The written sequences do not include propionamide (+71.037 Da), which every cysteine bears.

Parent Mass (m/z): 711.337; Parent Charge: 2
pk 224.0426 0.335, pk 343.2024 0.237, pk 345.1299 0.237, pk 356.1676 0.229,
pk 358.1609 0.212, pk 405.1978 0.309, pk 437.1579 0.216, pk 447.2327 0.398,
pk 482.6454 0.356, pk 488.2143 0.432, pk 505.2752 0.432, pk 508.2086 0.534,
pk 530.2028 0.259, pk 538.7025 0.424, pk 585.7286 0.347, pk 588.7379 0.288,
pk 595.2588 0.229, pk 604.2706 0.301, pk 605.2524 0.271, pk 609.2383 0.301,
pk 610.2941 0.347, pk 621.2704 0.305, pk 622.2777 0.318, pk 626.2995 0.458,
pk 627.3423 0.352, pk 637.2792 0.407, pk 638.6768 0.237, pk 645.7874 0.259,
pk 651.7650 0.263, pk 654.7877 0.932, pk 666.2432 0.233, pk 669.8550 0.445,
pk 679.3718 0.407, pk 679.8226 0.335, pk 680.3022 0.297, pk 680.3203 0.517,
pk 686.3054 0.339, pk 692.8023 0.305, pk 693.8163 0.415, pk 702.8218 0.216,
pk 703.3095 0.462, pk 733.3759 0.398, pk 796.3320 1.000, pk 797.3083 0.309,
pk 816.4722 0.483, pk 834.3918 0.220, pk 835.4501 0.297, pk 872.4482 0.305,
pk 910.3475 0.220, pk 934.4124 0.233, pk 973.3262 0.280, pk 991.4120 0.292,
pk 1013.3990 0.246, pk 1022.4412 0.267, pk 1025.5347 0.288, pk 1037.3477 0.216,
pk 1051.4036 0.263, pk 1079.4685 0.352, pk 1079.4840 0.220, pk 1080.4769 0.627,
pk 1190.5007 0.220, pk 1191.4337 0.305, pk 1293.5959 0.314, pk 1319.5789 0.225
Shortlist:
1. LTQGQVCCNGTR | 99%
Explained intensity: 19%
Bond coverage: 7 of 11
From protein: 4-trimethylaminobutyraldehyde dehydrogenase (ALDH9A1, P49189)
Location: 282-293
Precursor neutral mass: 1420.659 Da
Cleavage: one end was not made by the enzyme
Marked peaks:
654.7877  y11^2+
447.2327  y4
627.3423  b6
1079.4685  y9
621.2704  y5
604.2706  y10^2+
1022.4412  y8
645.7874  y11-H2O^2+
343.2024  b3
595.2588  y10-H2O^2+
1190.5007  y10-NH3
702.8218  precursor-NH3^2+

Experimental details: Species sampled: Homo sapiens. Digested with trypsin. These spectra were measured on timsTOF Pro.